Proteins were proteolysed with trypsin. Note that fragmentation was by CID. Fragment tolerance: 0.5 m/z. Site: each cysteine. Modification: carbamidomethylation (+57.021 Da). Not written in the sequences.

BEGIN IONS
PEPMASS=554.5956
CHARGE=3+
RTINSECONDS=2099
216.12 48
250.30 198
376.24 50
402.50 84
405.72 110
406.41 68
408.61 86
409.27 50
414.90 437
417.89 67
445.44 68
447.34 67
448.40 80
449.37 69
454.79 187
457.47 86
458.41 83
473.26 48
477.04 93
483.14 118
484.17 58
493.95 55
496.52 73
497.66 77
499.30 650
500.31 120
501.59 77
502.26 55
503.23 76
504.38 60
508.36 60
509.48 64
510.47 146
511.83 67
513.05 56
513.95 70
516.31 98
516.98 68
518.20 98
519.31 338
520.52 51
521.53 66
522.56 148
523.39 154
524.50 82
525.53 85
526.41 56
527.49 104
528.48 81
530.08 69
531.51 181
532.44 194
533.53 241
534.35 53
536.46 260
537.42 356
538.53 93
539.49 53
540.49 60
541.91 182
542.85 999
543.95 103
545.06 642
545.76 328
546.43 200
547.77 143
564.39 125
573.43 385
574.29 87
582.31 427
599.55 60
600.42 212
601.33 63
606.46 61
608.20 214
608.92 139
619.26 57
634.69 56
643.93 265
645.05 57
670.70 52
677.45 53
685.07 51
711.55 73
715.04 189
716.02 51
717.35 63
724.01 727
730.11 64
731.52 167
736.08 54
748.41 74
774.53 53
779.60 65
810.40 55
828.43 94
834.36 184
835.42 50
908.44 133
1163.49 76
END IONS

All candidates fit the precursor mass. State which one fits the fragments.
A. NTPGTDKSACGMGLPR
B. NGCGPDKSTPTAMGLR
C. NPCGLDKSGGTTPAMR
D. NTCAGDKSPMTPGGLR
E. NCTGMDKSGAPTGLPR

Select D (NTCAGDKSPMTPGGLR). In terms of matched b and y ions, the counts are 7 for A, 5 for B, 5 for C, 23 for D and 8 for E.

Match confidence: 0.99
Labelled peaks:
ion	m/z
b2	216.12
y5(2+)	250.30
b3	376.24
y4	402.50
y8(2+)	414.90
b8(2+)	417.89
b4	447.34
b9-18(2+)	457.47
y14(3+)	483.14
y5	499.30
y5 13C	500.31
y10(2+)	522.56
b11-18(2+)	573.43
b11(2+)	582.31
y6	600.42
y12(2+)	608.20
b6	619.26
y13(2+)	643.93
y14-18(2+)	715.04
y14(2+)	724.01
y7	731.52
y15(2+)	774.53
y8	828.43
b8	834.36
b8 13C	835.42
b11	1163.49